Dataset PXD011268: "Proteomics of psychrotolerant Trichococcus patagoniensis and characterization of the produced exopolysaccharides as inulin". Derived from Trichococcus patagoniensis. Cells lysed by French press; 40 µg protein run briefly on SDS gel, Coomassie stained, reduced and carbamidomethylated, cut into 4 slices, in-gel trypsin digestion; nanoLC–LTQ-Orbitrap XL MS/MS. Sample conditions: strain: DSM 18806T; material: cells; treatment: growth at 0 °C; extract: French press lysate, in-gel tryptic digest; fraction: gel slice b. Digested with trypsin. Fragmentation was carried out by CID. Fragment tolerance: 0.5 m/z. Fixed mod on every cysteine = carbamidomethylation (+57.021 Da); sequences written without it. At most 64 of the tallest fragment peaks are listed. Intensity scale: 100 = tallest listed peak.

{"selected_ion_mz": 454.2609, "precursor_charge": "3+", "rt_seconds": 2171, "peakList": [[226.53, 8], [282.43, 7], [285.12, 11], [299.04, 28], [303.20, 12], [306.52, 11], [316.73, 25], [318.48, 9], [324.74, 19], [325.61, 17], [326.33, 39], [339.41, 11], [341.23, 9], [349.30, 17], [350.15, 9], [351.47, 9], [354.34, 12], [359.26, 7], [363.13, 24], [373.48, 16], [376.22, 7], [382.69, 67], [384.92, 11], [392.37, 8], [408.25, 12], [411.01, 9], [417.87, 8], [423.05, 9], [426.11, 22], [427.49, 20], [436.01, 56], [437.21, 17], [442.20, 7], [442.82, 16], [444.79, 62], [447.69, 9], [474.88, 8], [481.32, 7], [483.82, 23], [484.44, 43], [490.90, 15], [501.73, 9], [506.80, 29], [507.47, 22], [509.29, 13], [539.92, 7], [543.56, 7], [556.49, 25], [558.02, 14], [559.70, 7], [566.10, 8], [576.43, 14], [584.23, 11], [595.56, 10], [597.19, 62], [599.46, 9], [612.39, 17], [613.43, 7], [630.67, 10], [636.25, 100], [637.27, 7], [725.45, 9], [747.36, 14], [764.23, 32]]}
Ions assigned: y5 (636.25), y5 2+ (318.48), y6 +Q (764.23), y6 2+ (382.69), b5 (597.19), b5 2+ (299.04), b6 2+ +Q (363.13), y5 13C (637.27)
Rank 1: VRDILQEFNVK (98%)
PTMs: none | Chemical formula: C61H101N17O18 | Monoisotopic mass: 1359.7510 Da | Precursor mass error: +7.2 ppm | Share of listed intensity explained: 28% | Source protein: 23S rRNA m(5)U-1939 methyltransferase (C8U37_10689, A0A2T5IMB5) | Observed mass: 1359.761 Da | Residues whose order the peaks leave open: V1-L5, E7-K11